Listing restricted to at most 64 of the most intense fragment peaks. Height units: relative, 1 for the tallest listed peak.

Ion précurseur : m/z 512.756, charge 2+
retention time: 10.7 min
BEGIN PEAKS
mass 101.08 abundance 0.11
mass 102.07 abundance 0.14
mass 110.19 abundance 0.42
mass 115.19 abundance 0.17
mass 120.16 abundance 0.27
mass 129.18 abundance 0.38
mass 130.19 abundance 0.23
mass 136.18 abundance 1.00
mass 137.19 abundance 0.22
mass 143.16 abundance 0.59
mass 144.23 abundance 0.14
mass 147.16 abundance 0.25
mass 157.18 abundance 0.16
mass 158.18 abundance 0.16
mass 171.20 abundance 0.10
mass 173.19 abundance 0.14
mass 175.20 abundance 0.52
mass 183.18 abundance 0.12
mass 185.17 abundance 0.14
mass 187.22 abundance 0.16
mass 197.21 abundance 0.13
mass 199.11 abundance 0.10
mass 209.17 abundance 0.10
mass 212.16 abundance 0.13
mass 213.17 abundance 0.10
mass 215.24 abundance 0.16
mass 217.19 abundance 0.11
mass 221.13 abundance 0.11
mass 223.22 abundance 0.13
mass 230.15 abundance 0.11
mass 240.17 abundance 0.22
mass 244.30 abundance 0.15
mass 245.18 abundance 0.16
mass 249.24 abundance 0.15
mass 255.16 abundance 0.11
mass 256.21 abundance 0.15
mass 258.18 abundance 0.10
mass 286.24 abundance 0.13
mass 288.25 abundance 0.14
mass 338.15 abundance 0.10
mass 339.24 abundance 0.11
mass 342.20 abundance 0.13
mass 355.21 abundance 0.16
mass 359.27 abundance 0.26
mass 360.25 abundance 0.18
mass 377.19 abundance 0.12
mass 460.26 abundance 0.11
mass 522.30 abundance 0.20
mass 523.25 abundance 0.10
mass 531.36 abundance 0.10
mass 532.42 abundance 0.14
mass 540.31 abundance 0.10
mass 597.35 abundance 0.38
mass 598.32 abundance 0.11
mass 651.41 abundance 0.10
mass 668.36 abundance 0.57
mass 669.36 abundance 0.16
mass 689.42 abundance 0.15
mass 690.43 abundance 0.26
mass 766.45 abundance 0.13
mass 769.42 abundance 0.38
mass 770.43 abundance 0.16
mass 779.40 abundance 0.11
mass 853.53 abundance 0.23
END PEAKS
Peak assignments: 175.20 [y1] | 377.19 [y3] | 540.31 [y4] | 597.35 [y5] | 668.36 [y6] | 769.42 [y7] | 143.16 [b2] | 256.21 [b3] | 157.18 [y1-H2O] | 158.18 [y1-NH3] | 359.27 [y3-H2O] | 522.30 [y4-H2O] | 339.24 [b4-H2O] | 115.19 [a2] | 136.18 [imm. Y] | 598.32 [y5+i] | 669.36 [y6+i] | 770.43 [y7+i]
Leading candidate: AALTAGYSDR - very strong, 99%
Elemental formula: C43H69N13O16 | Calculated mass: 1023.4985 Da | Explained intensity: 43% | Cleavages seen: 7 of 9 | Protein: acetyl-CoA C-acyltransferase (551775, A0A7M7RCD8) | Protein positions: 107-116 | Taxon: Apis mellifera | Peptide ends: one end was not made by the enzyme

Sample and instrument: Origin (species): Apis mellifera. Conditions of this sample: material: hemocytes; extract: cell-surface tryptic shaving peptides. Enzyme: trypsin. Spectra were recorded on Orbitrap Exploris 240 using HCD fragmentation. Low-resolution MS/MS; allow 0.5 m/z on fragment masses.